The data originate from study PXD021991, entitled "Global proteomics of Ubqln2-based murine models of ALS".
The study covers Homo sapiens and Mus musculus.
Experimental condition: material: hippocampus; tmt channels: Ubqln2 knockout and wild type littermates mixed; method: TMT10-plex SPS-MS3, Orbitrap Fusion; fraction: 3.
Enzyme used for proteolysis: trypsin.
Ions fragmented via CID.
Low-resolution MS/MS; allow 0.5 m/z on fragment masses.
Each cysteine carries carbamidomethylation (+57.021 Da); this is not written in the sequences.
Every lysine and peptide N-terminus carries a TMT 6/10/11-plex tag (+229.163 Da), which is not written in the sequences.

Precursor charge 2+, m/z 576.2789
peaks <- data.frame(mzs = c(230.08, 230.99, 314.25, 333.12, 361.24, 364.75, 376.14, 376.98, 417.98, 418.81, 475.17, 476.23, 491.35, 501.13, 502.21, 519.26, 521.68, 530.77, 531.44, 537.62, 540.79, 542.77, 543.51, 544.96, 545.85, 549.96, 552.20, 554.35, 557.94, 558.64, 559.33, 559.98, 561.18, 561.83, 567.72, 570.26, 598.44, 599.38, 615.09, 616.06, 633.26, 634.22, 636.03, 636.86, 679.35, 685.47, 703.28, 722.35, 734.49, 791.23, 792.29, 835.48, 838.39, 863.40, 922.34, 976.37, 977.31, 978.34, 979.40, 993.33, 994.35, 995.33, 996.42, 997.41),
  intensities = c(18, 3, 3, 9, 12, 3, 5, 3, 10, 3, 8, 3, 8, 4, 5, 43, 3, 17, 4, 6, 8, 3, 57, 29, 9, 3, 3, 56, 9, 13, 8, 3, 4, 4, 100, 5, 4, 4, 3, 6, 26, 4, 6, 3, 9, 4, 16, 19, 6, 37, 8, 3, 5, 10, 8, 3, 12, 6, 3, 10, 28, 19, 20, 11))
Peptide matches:
#1 MGTPSCNR 0.99
Theoretical neutral mass: 1150.5426 Da
Error: +0.6 ppm
Intensity explained: 40%
Backbone bonds with an ion: 6 of 7
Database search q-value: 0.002
Protein match: DnaJ homolog subfamily B member 12 (Dnajb12, Q9QYI4)
Organism: Mus musculus
Ion assignments:
a1	333.12
b1	361.24
b2	417.98
b2 M+1	418.81
a3	491.35
b3-H2O	501.13
b3	519.26
p-H2O 2+	567.72
y5	633.26
y5 M+1	634.22
b5	703.28
y7	791.23
y7 M+1	792.29
b6	863.40
b7	977.31
b7 M+1	978.34